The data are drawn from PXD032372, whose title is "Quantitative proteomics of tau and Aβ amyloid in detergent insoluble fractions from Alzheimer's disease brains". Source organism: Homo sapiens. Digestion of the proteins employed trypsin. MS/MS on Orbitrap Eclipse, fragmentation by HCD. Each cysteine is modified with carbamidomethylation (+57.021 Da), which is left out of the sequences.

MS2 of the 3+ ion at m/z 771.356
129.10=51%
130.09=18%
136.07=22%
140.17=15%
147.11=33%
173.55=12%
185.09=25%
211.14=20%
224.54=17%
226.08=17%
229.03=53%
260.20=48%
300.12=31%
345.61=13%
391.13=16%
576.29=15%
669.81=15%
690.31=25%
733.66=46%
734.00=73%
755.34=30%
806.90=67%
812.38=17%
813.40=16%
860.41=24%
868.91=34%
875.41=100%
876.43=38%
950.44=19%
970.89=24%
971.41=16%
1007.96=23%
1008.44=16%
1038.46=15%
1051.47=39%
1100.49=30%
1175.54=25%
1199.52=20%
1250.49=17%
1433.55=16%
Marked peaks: y1 +K at 147.11; y2 +L at 260.20; y5 +NSD at 576.29; y8 +PSD at 875.41; y11 +GDK at 1175.54; y12^2 +Y at 669.81; y14^2 +GN at 755.34; y16^2 +NL at 868.91; y17^2 +Y at 950.44; y18^2 +D at 1007.96; y19^2 +S at 1051.47; y20^3 +P at 733.66; b2 +IP at 211.14; b6 at 690.31; b8 +LG at 860.41; y1-H2O at 129.10; y1-NH3 at 130.09; internal-PS at 185.09; internal-PSD at 300.12; immonium Y at 136.07; y20^3 iso1 at 734.00
Ranking:
  IPSDYNLGNYGDKPSDNSDLK, 0.99
Calculated mass: 2311.0604 Da
Intensity explained: 62%
Bonds covered: 14 of 20
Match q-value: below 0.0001
Order taken from the database: G11-K13, P14-D16, N17-D19